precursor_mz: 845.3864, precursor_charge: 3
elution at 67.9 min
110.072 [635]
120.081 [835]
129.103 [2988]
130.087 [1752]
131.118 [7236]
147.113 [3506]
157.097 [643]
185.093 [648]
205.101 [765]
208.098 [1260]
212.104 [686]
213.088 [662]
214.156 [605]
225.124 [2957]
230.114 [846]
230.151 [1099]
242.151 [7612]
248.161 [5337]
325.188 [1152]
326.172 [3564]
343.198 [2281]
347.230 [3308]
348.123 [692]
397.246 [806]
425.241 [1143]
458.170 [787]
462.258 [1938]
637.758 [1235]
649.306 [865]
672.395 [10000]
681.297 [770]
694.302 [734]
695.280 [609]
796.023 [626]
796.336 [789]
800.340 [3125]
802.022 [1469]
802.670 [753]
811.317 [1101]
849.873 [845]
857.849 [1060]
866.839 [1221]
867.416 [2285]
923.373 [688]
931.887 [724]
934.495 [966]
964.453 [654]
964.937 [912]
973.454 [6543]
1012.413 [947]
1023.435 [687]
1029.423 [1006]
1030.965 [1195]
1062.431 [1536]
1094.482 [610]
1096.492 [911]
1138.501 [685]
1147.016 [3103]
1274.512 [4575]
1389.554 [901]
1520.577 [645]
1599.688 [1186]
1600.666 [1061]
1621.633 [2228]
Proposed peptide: IQTMDPDHEDRFDFDPLDVTK (99%)
Mods: none | Molecular formula: C110H164N28O39S | Backbone bonds with an ion: 11 of 20 | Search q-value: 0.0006 | Measured neutral mass: 2533.137 Da | Termini: one end was not made by the enzyme | Order taken from the database: I1-Q2, P6-D7, H8-D13, F14-D15, P16-L17
Fragment annotation: 110.072 is immonium H, 120.081 is immonium F, 129.103 is y_1-H2O, 130.087 is y_1-NH3, 147.113 is y_1, 185.093 is int DP-CO, 212.104 is int QT-H2O, 213.088 is int DP, 214.156 is a_2, 225.124 is b_2-NH3, 230.114 is int QT, 230.151 is y_2-H2O, 242.151 is b_2, 248.161 is y_2, 325.188 is b_3-H2O, 326.172 is b_3-NH3, 343.198 is b_3, 347.230 is y_3, 348.123 is int TMD, 425.241 is int PLDV, 462.258 is y_4, 672.395 is y_6, 867.416 is y_14²⁺, 923.373 is b_15-NH3²⁺, 931.887 is b_15²⁺, 934.495 is y_8, 964.453 is y_16-H2O²⁺, 964.937 is y_16-NH3²⁺, 973.454 is y_16²⁺, 1030.965 is y_17²⁺, 1094.482 is b_18²⁺, 1096.492 is y_18²⁺, 1138.501 is y_19-NH3²⁺, 1147.016 is y_19²⁺, 1600.666 is b_13

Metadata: Proteolysis: trypsin. Ions fragmented via HCD.